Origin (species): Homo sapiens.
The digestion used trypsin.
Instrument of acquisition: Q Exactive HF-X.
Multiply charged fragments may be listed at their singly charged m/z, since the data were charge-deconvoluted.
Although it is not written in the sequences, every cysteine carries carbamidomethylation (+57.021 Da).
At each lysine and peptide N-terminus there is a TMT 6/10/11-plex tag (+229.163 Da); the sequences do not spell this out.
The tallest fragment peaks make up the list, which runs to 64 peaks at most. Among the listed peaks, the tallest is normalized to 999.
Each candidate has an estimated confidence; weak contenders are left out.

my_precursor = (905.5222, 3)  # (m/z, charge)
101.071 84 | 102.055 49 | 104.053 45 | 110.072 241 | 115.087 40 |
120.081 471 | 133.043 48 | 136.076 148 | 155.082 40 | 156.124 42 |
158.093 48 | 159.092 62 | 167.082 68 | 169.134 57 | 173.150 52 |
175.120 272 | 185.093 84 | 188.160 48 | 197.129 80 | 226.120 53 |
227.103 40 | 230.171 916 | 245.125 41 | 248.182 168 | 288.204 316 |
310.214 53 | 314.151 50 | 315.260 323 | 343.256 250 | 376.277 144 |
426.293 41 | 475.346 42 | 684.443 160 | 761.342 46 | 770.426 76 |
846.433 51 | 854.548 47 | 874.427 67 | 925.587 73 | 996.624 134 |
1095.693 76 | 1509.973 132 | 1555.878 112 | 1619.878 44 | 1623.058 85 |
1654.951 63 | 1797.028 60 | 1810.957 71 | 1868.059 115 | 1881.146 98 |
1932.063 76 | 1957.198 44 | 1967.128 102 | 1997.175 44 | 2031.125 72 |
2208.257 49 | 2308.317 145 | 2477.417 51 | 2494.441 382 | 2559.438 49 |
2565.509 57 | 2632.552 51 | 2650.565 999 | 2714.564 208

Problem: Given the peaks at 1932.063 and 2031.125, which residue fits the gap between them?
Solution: gap=99.062; residue=valine (V); residue mass=99.068

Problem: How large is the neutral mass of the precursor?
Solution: That works out to 2713.545 Da: (m/z − 1.00728) × 3.

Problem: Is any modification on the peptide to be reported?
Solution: Yes. To report: oxidation on M2.

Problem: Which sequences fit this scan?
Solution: IM(+15.99)QTDEEIGKVAAAVPVIISR (prob. 99%)

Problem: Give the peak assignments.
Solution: imm Q 101.071, imm E 102.055, imm M 104.053, y1-NH3 158.093, y1 175.120, cleaved tag 230.171, y2-NH3 245.125, int PVI 310.214, a1 315.260, b1 343.256, b2-CH4SO 426.293, y6 684.443, b5-CH4SO 770.426, y8 854.548, y9 925.587, y10 996.624, y11 1095.693, y13 1509.973, b10-CH4SO 1555.878, b10 1619.878, y14 1623.058, b11-CH4SO 1654.951, b13-CH4SO 1797.028, b14-CH4SO 1868.059, y16 1881.146, b14 1932.063, b15-CH4SO 1967.128, b15 2031.125, y19-NH3 2208.257, y20-CH4SO 2308.317, p 2714.564

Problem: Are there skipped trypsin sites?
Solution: Total missed: 1 (after K10).

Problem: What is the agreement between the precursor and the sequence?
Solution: Theoretical m/z = 905.5224, thus error = -0.2 ppm.

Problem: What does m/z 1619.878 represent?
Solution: The peak at m/z 1619.878 is the ion b10, which here means the first 10 residues (IMQTDEEIGK), charge 1+.

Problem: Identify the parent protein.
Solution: Dr1-associated corepressor (DRAP1, Q14919), residues 20 to 40.